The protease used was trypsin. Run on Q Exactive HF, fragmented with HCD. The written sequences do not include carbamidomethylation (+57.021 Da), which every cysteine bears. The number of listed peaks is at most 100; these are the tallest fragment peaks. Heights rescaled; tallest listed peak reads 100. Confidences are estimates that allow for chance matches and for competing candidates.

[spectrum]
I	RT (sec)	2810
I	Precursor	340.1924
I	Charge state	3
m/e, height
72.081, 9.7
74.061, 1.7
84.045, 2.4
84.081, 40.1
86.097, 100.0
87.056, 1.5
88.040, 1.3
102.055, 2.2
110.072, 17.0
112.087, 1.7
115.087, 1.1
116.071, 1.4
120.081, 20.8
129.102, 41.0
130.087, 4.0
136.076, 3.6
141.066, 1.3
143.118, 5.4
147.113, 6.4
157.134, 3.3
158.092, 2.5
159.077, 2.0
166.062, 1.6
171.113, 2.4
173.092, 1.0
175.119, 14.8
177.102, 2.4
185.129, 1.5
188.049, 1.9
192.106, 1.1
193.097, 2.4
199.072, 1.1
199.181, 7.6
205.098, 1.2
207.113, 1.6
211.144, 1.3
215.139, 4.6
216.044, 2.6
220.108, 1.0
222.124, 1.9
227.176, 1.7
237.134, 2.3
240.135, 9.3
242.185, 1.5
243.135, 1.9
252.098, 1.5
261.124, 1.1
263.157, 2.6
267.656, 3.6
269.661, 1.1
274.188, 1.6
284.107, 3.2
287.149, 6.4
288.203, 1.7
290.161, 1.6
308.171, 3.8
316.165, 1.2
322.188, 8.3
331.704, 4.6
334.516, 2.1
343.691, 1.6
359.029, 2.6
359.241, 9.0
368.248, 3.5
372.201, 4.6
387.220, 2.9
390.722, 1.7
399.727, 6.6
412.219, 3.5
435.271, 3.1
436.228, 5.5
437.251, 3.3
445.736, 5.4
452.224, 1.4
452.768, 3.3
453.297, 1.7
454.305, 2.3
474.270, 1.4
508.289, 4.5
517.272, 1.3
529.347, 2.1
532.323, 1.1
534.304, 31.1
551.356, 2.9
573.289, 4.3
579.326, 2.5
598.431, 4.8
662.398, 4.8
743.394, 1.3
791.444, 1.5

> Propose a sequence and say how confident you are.
KFGLHNFR
Estimated confidence: confident

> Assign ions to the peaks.
175.119 is y1, 322.188 is y2, 436.228 is y3, 573.289 is y4, 287.149 is y4^2, 343.691 is y5^2, 743.394 is y6, 372.201 is y6^2, 445.736 is y7^2, 158.092 is y1-NH3, 316.165 is b3-NH3, 334.516 is precursor-NH3^3, 308.171 is internal GLH, 84.081 is imm. K-NH3, 86.097 is imm. L/I, 87.056 is imm. N, 110.072 is imm. H, 112.087 is imm. R-NH3, 120.081 is imm. F

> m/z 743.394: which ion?
For m/z 743.394, the assignment is y6: the last 6 residues (GLHNFR), charge 1+.

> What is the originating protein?
RecQ-like DNA helicase BLM (BLM, P54132), residues 662 to 669.

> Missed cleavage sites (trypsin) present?
1 in total, after K1.

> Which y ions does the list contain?
y1, y2, y3, y4, y5, y6 and y7.